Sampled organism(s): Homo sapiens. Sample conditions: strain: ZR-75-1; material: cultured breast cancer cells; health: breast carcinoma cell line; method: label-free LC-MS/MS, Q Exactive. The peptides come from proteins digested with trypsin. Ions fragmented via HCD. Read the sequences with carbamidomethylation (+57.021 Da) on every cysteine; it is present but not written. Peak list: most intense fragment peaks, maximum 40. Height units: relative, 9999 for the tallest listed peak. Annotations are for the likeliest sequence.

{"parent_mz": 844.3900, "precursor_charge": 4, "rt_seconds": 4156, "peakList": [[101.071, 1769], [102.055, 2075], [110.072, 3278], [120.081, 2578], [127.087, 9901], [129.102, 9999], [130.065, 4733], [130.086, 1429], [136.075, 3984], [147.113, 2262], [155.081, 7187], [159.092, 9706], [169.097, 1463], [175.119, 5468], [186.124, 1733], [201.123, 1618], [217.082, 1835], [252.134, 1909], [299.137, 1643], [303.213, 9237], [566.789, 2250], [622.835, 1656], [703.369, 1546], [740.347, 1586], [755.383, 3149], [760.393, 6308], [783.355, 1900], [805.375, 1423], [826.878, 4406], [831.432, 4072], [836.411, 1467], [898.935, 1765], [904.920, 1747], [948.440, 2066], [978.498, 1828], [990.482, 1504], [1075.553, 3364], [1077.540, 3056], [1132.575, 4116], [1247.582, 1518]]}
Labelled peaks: y1 175.119; y2 303.213; y6 703.369; y7 760.393; y8 831.432; y9 978.498; y10 1075.553; y11 1132.575; y11²⁺ 566.789; y12 1247.582; y16²⁺ 783.355; y17²⁺ 826.878; y19²⁺ 904.920; y20²⁺ 948.440; b2 155.081; b3 252.134; b10 990.482; b14²⁺ 740.347; a2 127.087; int(SE) 217.082; E immonium 102.055; F immonium 120.081; W immonium 159.092
Interpretation: GPPPPKSEEASWSESGVSSSSGDGPFAGGEVDKR [99%]
Modifications: none | Elemental formula: C143H216N40O55 | Monoisotopic mass: 3373.5335 Da | Bonds covered: 16 of 33 | From protein: GRIP and coiled-coil domain-containing protein 1 (GCC1, Q96CN9) | Taxon: Homo sapiens | Measured neutral mass: 3373.531 Da